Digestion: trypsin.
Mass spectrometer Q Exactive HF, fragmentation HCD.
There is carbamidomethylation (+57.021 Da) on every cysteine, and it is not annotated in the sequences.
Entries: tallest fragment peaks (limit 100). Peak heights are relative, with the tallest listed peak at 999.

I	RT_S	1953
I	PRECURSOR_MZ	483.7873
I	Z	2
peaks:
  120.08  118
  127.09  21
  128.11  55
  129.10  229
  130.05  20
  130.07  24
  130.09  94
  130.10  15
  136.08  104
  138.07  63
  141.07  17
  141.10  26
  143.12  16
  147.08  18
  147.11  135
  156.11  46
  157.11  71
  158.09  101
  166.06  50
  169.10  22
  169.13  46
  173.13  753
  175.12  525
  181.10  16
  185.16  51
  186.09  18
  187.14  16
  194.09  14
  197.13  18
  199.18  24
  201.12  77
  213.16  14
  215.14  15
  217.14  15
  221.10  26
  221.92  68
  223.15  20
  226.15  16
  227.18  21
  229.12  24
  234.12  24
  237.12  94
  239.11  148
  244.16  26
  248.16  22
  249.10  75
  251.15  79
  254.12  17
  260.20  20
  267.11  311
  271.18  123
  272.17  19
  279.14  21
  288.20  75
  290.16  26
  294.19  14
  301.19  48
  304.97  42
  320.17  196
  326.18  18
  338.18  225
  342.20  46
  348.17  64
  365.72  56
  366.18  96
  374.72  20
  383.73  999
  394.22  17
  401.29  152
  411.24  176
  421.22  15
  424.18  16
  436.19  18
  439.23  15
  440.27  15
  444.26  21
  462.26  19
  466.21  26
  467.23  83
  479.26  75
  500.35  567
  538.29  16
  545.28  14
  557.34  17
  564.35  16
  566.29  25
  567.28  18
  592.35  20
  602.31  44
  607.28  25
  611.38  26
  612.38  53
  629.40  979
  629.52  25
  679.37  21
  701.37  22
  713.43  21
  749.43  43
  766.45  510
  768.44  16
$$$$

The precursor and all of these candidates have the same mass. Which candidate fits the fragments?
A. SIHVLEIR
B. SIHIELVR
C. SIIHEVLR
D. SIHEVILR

Answer: D
Tally of matched b and y ions: 9 for A, 7 for B, 7 for C and 13 for D.

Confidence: high
Peaks accounted for: 157.11 [y1-H2O], 158.09 [y1-NH3], 173.13 [a2], 175.12 [y1], 185.16 [VI-CO internal], 199.18 [IL-CO internal], 201.12 [b2], 213.16 [VI internal], 223.15 [IH-CO internal], 227.18 [IL internal], 229.12 [EV internal], 239.11 [HE-CO internal], 249.10 [HE-H2O internal], 251.15 [IH internal], 267.11 [HE internal], 271.18 [y2-NH3], 288.20 [y2], 320.17 [b3-H2O], 338.18 [b3], 342.20 [EVI internal], 348.17 [HEV-H2O internal], 366.18 [HEV internal], 383.73 [y6++], 401.29 [y3], 439.23 [a4], 440.27 [y7++], 467.23 [b4], 479.26 [IHEV internal], 500.35 [y4], 538.29 [a5], 566.29 [b5], 611.38 [y5-H2O], 629.40 [y5], 679.37 [b6], 749.43 [y6-NH3], 766.45 [y6]